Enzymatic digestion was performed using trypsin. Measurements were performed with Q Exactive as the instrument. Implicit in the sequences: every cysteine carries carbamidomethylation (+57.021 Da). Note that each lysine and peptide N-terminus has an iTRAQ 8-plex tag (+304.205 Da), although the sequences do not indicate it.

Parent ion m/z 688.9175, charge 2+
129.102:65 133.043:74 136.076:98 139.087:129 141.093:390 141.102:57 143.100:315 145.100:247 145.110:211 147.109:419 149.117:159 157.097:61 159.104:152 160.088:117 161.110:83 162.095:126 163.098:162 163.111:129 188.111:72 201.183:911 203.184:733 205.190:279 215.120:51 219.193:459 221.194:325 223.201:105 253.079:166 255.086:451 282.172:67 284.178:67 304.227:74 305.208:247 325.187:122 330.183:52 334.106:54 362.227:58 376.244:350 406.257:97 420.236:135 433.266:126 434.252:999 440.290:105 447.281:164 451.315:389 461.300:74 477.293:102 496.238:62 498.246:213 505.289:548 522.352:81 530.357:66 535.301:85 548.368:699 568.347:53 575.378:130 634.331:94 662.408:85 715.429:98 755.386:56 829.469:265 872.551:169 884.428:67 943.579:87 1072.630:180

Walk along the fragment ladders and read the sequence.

Precursor neutral mass is 1375.820 Da (m/z 688.9175, charge state 2+).

y ladder as read from the C-terminus, with water plus a proton (19.018) as the base:
y1 451.315: +432.297 = K(+304.21)
y2 548.368: +97.053 = P
y3 662.408: +114.040 = N
y5 872.551: +210.143 = a gap consistent with L/I + P
y6 943.579: +71.028 = A
Step from the final y ion to the whole peptide (MH+): 433.25 = E with the terminal +304.21

The b ladder begins at 1.007 (a proton) and is read from the N-terminus:
b1 434.252: +433.245 = E with the terminal +304.21
b2 505.289: +71.037 = A
b4 715.429: +210.140 = a gap consistent with L/I + P
b5 829.469: +114.040 = N
From the final b ion to the full peptide (MH+, water subtracted): 529.35 = a gap consistent with K(+304.21) + P

Together the steps give EA[210.140]NPK, with each open stretch written as its mass.

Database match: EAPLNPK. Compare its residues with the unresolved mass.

210.140: PL, 210.137 by calculation
Total: 1375.828 Da calculated, 1375.820 Da from the precursor.

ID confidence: highly likely
Fragment matches:
434.252: b1
548.368: y2
505.289: b2
451.315: y1
829.469: b5
305.208: intact tag
872.551: y5
325.187: int(PLN)
477.293: a2
715.429: b4
406.257: a1
943.579: y6
662.408: y3
530.357: y2-H2O